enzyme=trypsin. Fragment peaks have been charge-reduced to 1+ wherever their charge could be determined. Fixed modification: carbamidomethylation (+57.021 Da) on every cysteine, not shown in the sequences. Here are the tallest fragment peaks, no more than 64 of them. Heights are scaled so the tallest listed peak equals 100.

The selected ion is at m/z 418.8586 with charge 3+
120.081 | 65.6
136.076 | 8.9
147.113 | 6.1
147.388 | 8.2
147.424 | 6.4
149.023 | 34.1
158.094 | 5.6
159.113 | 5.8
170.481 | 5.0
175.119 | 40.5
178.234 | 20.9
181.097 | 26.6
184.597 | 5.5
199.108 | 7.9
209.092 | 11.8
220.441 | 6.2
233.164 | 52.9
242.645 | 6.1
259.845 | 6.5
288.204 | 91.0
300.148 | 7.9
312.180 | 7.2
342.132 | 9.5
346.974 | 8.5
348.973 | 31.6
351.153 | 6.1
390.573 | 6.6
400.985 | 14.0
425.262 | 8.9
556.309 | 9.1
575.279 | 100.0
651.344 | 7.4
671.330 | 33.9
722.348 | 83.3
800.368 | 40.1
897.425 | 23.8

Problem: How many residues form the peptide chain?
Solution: The peptide is 10 residues long.

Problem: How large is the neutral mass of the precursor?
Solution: In daltons, 1253.554, from (m/z − 1.00728) × 3.

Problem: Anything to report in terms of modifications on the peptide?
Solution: None to report.

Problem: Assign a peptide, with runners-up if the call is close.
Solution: EPMPEDMLHR
Match confidence: 0.99
Other contenders: n/a

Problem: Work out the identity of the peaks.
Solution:
m/z 158.094: y1-NH3
m/z 175.119: y1
m/z 199.108: a2
m/z 209.092: b2-H2O
m/z 312.180: y2
m/z 342.132: int. PED
m/z 425.262: y3
m/z 671.330: y5
m/z 800.368: y6
m/z 897.425: y7